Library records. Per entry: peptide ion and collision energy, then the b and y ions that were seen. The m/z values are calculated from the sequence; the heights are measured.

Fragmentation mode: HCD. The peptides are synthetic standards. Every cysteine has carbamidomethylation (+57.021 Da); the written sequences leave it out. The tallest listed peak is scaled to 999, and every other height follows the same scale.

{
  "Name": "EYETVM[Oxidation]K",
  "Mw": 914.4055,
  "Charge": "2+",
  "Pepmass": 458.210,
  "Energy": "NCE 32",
  "x": [147.113,294.148,312.157,393.217,494.264,623.307],
  "ab": [931,999,194,512,679,534],
  "assignment": ["y1","y2","y5^2","y3","y4","y5"]
}

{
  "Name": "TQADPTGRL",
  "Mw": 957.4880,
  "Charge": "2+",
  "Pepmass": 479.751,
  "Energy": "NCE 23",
  "x": [132.102,230.114,272.166,301.151,345.224,414.204,416.178,429.227,446.272,543.325,658.352,729.389,857.448],
  "ab": [11,649,14,146,18,28,158,51,16,626,272,999,15],
  "assignment": ["y1","b2","y5^2","b3","y3","b8^2","b4","y8^2","y4","y5","y6","y7","y8"]
}

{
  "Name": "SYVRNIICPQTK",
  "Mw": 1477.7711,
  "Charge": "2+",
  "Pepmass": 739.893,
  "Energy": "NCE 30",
  "x": [147.113,248.160,367.203,423.745,473.272,616.316,633.302,733.399,846.483,1006.514,1231.625,1332.673],
  "ab": [299,362,68,65,890,102,360,115,849,999,351,95],
  "assignment": ["y1","y2","b6^2","b7^2","y4","b10^2","y5","b6","b7","b8","b10","b11"]
}

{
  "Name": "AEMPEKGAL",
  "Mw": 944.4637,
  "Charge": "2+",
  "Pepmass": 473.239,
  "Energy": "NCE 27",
  "x": [132.102,201.087,203.139,307.679,332.127,373.199,388.255,517.298,614.351,743.339,745.391,814.376,874.434],
  "ab": [47,667,8,179,38,213,118,52,999,11,395,58,9],
  "assignment": ["y1","b2","y2","y6^2","b3","y7^2","y4","y5","y6","b7","y7","b8","y8"]
}

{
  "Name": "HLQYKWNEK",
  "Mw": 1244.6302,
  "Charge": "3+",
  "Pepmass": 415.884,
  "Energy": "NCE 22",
  "x": [147.113,190.108,251.150,276.155,288.642,335.687,352.690,379.209,390.198,428.727,434.222,485.748,498.251,542.272,550.270,554.793,576.278,670.367,704.373,867.436],
  "ab": [555,11,642,103,158,151,134,444,271,185,96,127,160,712,392,650,999,115,95,66],
  "assignment": ["y1","b3^2","b2","y2","y4^2","b5^2","y5^2","b3","y3","b6^2","y6^2","b7^2","y7^2","b4","b8^2","y8^2","y4","b5","y5","y6"]
}